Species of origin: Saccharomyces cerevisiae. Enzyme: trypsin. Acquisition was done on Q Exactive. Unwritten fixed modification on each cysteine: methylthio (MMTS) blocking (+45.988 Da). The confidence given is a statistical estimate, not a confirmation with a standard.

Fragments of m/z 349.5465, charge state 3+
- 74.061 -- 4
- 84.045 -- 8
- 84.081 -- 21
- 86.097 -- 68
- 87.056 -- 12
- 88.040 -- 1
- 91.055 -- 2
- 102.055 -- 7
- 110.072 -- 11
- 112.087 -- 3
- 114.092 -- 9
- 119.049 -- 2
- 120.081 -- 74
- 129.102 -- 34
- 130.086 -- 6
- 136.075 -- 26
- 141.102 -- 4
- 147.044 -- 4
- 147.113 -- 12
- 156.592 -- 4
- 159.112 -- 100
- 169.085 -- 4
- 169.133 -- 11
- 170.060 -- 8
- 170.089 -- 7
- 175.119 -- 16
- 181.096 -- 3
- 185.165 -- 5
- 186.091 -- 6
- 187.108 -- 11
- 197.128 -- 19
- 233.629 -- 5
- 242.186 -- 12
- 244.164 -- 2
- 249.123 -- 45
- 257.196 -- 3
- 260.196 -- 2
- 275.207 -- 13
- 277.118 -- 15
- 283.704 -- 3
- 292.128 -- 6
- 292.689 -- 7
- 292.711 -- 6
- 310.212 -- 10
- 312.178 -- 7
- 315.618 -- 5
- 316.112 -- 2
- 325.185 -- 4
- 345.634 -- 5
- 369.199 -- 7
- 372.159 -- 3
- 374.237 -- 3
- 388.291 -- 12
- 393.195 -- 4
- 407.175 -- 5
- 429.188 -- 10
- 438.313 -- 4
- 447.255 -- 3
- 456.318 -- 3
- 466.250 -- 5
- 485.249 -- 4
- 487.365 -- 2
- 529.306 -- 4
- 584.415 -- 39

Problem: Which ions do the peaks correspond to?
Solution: {"y1 +K": 147.11, "y1²⁺": 74.06, "y2 +K": 275.21, "y3 +I": 388.29, "y4 +V": 487.37, "y5 +P": 584.42, "y5²⁺": 292.71, "b2 +SV": 187.11, "y1-H2O": 129.10, "y1-NH3": 130.09, "y2-H2O": 257.20, "a2": 159.11, "internal PV-CO": 169.13, "internal PV": 197.13, "internal IK": 242.19, "internal FE-CO": 249.12, "internal FE": 277.12, "internal PVI": 310.21, "imm E-H2O": 84.05, "imm K-NH3": 84.08, "imm L/I": 86.10, "imm E": 102.06, "imm F": 120.08}

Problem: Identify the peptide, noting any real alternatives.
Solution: SVFEPVIKK
P(correct): 0.99
Other possibilities: none